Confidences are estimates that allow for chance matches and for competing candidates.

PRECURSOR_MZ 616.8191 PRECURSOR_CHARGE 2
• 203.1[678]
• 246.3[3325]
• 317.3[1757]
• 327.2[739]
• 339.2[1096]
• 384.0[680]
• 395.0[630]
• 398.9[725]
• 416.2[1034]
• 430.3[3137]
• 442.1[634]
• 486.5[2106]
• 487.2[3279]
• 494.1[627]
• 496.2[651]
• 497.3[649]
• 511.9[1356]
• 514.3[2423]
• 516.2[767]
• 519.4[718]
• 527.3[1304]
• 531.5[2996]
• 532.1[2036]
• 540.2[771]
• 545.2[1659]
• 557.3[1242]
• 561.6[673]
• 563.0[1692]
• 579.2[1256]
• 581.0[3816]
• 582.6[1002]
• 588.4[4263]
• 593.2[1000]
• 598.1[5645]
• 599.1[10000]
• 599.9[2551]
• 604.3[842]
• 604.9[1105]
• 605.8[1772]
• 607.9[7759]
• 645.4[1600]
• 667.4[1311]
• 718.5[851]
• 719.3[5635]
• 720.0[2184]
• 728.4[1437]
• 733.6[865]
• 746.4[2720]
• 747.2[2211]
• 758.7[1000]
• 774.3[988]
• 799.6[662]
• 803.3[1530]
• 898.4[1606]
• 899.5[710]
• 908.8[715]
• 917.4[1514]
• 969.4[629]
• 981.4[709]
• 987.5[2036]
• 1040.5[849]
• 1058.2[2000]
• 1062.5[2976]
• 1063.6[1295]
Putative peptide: GIDDIMTGLAAR
Certainty: 0.99
Modified residues: none; Error: +0.5 ppm; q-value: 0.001; Protein: Ferredoxin--NADP reductase, chloroplastic (KP509_32G074200, A0A8T2QW06); Species: Ceratopteris richardii; Observed mass: 1231.624 Da
Ion assignments: 246.3 y2, 317.3 y3, 430.3 y4, 487.2 y5, 588.4 y6, 719.3 y7, 1062.5 y10, 514.3 b5, 645.4 b6, 746.4 b7, 803.3 b8, 987.5 b10, 496.2 b5-H2O, 728.4 b7-H2O, 898.4 b9-H2O, 969.4 b10-H2O, 1040.5 b11-H2O, 607.9 parent-H2O++, 1063.6 y10 isotope

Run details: The sample was prepared from Ceratopteris richardii. The sample: run type: fraction series; material: frond extract; extract: native extract, size exclusion chromatography. The proteins were cleaved with trypsin. Mass spectrometer used: Orbitrap Fusion. MS2 resolution: low (0.5 m/z tolerance).